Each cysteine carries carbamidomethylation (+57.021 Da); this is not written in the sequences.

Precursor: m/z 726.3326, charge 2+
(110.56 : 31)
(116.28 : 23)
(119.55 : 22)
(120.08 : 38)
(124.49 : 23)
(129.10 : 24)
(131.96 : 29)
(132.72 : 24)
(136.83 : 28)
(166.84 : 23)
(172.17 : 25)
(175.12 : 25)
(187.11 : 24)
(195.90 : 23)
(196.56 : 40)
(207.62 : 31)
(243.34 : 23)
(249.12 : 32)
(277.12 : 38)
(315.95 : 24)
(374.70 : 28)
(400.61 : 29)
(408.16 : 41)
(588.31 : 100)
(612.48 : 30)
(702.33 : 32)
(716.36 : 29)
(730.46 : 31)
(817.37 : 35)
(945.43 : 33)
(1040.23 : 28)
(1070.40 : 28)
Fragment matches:
ion	m/z
y(1) +R	175.12
y(6)	588.31
y(9) +GGD	817.37
y(10) +Q	945.43
b(2) +EF	277.12
b(3) +M	408.16
a(2)	249.12
imm(F)	120.08
Best hit: EFMVQGGDPTGTGR 90%
Calculated monoisotopic mass: 1450.6511 Da; Intensity explained: 34%; Bonds covered: 6 of 13; Protein match: Peptidyl-prolyl cis-trans isomerase (PPIL1, A0A671XT14); Taxon: Sparus aurata; Order taken from the database: E1-F2, G6-D8, P9-G13

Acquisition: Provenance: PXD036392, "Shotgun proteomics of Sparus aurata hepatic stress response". Species sampled: Sparus aurata. Proteolysis was carried out with trypsin. Spectra were acquired on Q Exactive.